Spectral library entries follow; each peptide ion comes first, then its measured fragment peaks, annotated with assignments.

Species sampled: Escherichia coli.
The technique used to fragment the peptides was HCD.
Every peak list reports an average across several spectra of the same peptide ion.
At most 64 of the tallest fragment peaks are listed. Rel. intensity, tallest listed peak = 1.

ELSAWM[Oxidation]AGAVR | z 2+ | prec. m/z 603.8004
peak 101.071 / 0.08
peak 102.055 / 0.11 <a1+>
peak 110.072 / 0.29
peak 120.081 / 0.13
peak 124.039 / 0.10
peak 129.102 / 0.35
peak 130.086 / 0.10
peak 134.993 / 0.10
peak 136.076 / 0.21
peak 147.113 / 0.20
peak 159.092 / 0.21 <Imm-W>
peak 175.119 / 0.36 <y1+>
peak 178.054 / 0.10
peak 197.129 / 0.09
peak 201.123 / 0.58
peak 205.064 / 0.26
peak 210.026 / 1.00
peak 212.021 / 0.17
peak 215.139 / 0.52 <a2+>
peak 215.949 / 0.19
peak 223.986 / 0.09
peak 229.119 / 0.16
peak 241.998 / 0.31
peak 243.135 / 0.16 <b2+>
peak 272.124 / 0.10
peak 286.139 / 0.37
peak 288.204 / 0.13
peak 303.451 / 0.13
peak 312.155 / 0.12 <b3-H2O+>
peak 324.146 / 0.09
peak 332.194 / 0.09
peak 377.213 / 0.11
peak 382.192 / 0.11
peak 397.213 / 0.15
peak 402.247 / 0.15 <y4+>
peak 403.703 / 0.12 <y7++>
peak 417.246 / 0.09
peak 433.174 / 0.19
peak 473.284 / 0.26 <y5+>
peak 516.313 / 0.12
peak 528.295 / 0.11
peak 546.288 / 0.12
peak 556.318 / 0.12 <y6-CH4SO+>
peak 571.289 / 0.09
peak 571.795 / 0.10 <prec-CH4SO++>
peak 585.286 / 0.63
peak 585.778 / 0.08
peak 595.300 / 0.09
peak 620.318 / 0.35 <y6+>
peak 637.305 / 0.08
peak 641.375 / 0.12
peak 643.343 / 0.26
peak 674.347 / 0.99
peak 742.399 / 0.17 <y7-CH4SO+>
peak 773.417 / 0.59
peak 778.446 / 0.15
peak 806.401 / 0.31 <y7+>
peak 813.430 / 0.08 <y8-CH4SO+>
peak 836.433 / 0.17
peak 877.428 / 0.12
peak 900.468 / 0.17 <y9-CH4SO+>
peak 913.485 / 0.16
peak 964.468 / 0.29 <y9+>
peak 977.473 / 0.19
Confidence: 0.99

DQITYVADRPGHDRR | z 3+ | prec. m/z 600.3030
peak 129.066 / 0.05
peak 129.103 / 0.33
peak 133.061 / 0.40
peak 136.076 / 0.07 <Imm-Y>
peak 166.062 / 0.05
peak 166.114 / 0.13 <y2++>
peak 175.120 / 0.48 <y1+>
peak 209.056 / 0.06
peak 213.124 / 0.09
peak 215.139 / 0.05 <int(IT)>
peak 216.098 / 0.07 <a2+>
peak 226.083 / 0.11 <b2-H2O+>
peak 227.067 / 0.19 <b2-NH3+>
peak 230.151 / 0.04
peak 235.120 / 0.21
peak 244.094 / 1.00 <b2+>
peak 266.126 / 0.06
peak 270.146 / 0.06
peak 312.156 / 0.04 <y5-NH3++>
peak 313.210 / 0.04 <y2-H2O+>
peak 314.170 / 0.06
peak 331.222 / 0.16 <y2+>
peak 341.194 / 0.06
peak 357.179 / 0.08 <b3+>
peak 369.194 / 0.04 <y6++>
peak 430.181 / 0.05
peak 438.242 / 0.21 <y7-H2O++>
peak 438.737 / 0.10 <y7-NH3++>
peak 440.214 / 0.05 <b4-H2O+>
peak 447.246 / 0.23 <y7++>
peak 448.233 / 0.05
peak 517.270 / 0.07
peak 523.279 / 0.10
peak 531.270 / 0.06 <y9-H2O++>
peak 540.279 / 0.08 <y9++>
peak 556.288 / 0.10
peak 567.776 / 0.06
peak 580.806 / 0.10 <y10-H2O++>
peak 589.812 / 0.13 <y10++>
peak 634.811 / 0.04
peak 643.818 / 0.08
peak 662.339 / 0.16 <y11-H2O++>
peak 667.356 / 0.05
peak 671.345 / 0.15 <y11++>
peak 691.351 / 0.05
peak 691.853 / 0.11
peak 700.355 / 0.05
peak 700.856 / 0.05
peak 703.855 / 0.05
peak 704.357 / 0.09
peak 712.863 / 0.38 <y12-H2O++>
peak 721.869 / 0.40 <y12++>
peak 748.393 / 0.05
peak 749.369 / 0.07
peak 760.893 / 0.05
peak 769.405 / 0.19 <y13-H2O++>
peak 769.904 / 0.20 <y13-NH3++>
peak 778.412 / 0.17 <y13++>
peak 784.412 / 0.11
peak 1112.517 / 0.11
peak 1225.598 / 0.05
peak 1226.602 / 0.06
peak 1234.623 / 0.04
peak 1268.613 / 0.06
Confidence: 0.99

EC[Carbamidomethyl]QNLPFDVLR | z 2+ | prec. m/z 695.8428
peak 101.071 / 0.12 <Imm-Q>
peak 102.055 / 0.05 <a1+>
peak 120.081 / 0.13 <Imm-F>
peak 124.507 / 0.04
peak 124.523 / 0.17
peak 124.533 / 0.16
peak 124.538 / 0.07
peak 124.545 / 0.17
peak 124.554 / 0.16
peak 124.561 / 0.16
peak 124.567 / 0.07
peak 124.573 / 0.14
peak 124.581 / 0.13
peak 124.592 / 0.05
peak 124.599 / 0.04
peak 129.066 / 0.23
peak 129.102 / 0.10
peak 136.076 / 0.09
peak 147.076 / 0.08
peak 147.113 / 0.07
peak 157.133 / 0.06
peak 159.092 / 0.05
peak 169.097 / 0.06
peak 175.119 / 0.15 <y1+>
peak 181.061 / 0.06
peak 185.128 / 0.05
peak 186.087 / 0.05
peak 186.123 / 0.05
peak 201.123 / 0.06
peak 213.791 / 0.06
peak 213.806 / 0.07
peak 219.149 / 0.05
peak 243.108 / 0.12
peak 244.075 / 0.08
peak 247.107 / 0.09
peak 264.134 / 0.06
peak 272.069 / 0.22 <b2-H2O+>
peak 272.123 / 0.06
peak 288.203 / 0.07 <y2+>
peak 289.096 / 0.06
peak 290.080 / 0.10 <b2+>
peak 301.784 / 0.12
peak 309.119 / 0.10
peak 343.161 / 0.07
peak 360.155 / 0.05 <int(PFD)>
peak 387.271 / 0.15 <y3+>
peak 389.146 / 0.05
peak 400.128 / 0.10 <b3-H2O+>
peak 432.224 / 0.08
peak 444.317 / 0.05
peak 459.223 / 0.05 <int(PFDV)>
peak 469.148 / 0.10
peak 498.212 / 0.07
peak 502.298 / 0.05 <y4+>
peak 514.170 / 0.11 <b4-H2O+>
peak 627.254 / 0.09 <b5-H2O+>
peak 649.367 / 0.06 <y5+>
peak 746.419 / 1.00 <y6+>
peak 833.416 / 0.05
peak 859.504 / 0.13 <y7+>
peak 872.506 / 0.11
peak 949.493 / 0.06
peak 973.548 / 0.14 <y8+>
peak 1101.602 / 0.10 <y9+>
Confidence: 0.99